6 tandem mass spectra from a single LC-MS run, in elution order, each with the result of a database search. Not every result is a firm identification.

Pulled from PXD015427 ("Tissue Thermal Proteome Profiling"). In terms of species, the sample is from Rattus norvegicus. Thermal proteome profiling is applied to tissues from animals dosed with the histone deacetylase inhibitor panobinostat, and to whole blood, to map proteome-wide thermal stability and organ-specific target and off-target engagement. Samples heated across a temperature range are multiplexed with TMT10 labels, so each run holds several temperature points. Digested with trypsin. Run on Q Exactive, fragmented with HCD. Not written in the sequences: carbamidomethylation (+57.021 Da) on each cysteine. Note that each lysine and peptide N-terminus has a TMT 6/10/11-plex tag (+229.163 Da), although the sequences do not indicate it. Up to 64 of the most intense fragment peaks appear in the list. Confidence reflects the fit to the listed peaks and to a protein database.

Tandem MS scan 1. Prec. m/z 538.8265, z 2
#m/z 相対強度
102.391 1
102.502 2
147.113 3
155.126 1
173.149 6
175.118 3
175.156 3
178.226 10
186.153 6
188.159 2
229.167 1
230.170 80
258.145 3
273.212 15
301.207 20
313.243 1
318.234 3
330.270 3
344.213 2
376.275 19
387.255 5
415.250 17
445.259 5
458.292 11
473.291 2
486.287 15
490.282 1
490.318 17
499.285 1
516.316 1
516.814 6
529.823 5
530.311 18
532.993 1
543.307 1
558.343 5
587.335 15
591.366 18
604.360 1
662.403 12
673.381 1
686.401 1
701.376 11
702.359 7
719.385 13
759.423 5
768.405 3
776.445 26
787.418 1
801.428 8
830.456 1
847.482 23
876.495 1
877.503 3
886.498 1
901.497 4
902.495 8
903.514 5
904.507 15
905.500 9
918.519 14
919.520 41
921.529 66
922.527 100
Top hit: unidentified

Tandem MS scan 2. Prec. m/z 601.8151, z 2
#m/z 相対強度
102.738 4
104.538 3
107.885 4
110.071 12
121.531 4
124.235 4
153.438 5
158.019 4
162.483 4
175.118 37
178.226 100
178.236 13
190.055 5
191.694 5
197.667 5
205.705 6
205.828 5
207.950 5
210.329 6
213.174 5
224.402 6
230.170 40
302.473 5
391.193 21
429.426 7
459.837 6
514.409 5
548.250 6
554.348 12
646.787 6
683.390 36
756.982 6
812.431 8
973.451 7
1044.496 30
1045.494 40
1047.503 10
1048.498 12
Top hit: GGPLEESER
Estimated probability: 60%
Competing matches: other (40%)
Matched peaks: 175.118 y1 | 391.193 y3 | 554.348 b4 | 683.390 b5 | 812.431 b6 | 230.170 cleaved tag

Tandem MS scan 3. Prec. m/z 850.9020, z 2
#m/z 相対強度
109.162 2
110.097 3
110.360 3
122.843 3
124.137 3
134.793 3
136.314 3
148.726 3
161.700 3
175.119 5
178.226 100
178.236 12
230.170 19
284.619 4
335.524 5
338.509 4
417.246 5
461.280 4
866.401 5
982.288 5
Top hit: unknown

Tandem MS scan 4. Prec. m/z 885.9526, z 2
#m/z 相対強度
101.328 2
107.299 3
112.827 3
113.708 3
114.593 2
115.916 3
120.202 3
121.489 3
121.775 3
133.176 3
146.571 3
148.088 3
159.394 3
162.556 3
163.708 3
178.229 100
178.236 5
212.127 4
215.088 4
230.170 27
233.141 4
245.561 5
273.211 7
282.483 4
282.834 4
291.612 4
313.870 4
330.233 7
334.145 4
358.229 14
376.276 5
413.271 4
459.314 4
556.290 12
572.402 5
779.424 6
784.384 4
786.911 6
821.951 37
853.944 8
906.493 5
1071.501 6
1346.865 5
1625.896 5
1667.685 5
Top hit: none found

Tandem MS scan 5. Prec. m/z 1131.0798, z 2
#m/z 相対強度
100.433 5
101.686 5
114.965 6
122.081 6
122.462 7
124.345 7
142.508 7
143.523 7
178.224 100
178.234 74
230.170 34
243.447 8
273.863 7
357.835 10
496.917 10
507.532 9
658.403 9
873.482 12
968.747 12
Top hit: no peptide assigned

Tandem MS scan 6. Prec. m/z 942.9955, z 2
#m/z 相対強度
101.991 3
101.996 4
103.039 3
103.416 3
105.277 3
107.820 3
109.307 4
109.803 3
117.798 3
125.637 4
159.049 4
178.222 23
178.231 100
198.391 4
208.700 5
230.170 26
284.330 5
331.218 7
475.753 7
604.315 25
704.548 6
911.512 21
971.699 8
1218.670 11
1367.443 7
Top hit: none found